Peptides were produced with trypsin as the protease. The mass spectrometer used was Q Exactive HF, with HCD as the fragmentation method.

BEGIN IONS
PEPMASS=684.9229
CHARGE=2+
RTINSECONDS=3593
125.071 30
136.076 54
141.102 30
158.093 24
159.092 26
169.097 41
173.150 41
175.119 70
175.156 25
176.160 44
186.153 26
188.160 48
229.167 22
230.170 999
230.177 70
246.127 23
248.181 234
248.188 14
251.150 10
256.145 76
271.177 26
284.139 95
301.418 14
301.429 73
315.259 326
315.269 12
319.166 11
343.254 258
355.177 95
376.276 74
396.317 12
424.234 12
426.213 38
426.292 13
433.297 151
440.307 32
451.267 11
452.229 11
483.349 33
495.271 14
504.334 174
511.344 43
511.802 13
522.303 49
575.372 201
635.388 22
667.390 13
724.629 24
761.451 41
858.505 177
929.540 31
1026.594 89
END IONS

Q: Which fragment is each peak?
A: 376.276 (y1), 433.297 (y2), 504.334 (y3), 575.372 (y4), 761.451 (y5), 858.505 (y6), 929.540 (y7), 1026.594 (y8), 343.254 (b1), 440.307 (b2), 511.344 (b3), 315.259 (a1), 483.349 (a3), 141.102 (int PA-CO), 169.097 (int PA), 256.145 (int PW-CO), 284.139 (int PW), 355.177 (int APW), 426.213 (int APWA), 452.229 (int PAPW), 159.092 (imm. W), 230.170 (whole tag)

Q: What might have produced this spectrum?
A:
#1 (+229.16)-IPAPWAAGK(+229.16) 0.99

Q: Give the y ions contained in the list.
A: y1, y2, y3, y4, y5, y6, y7 and y8.

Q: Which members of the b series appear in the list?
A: b1, b2 and b3.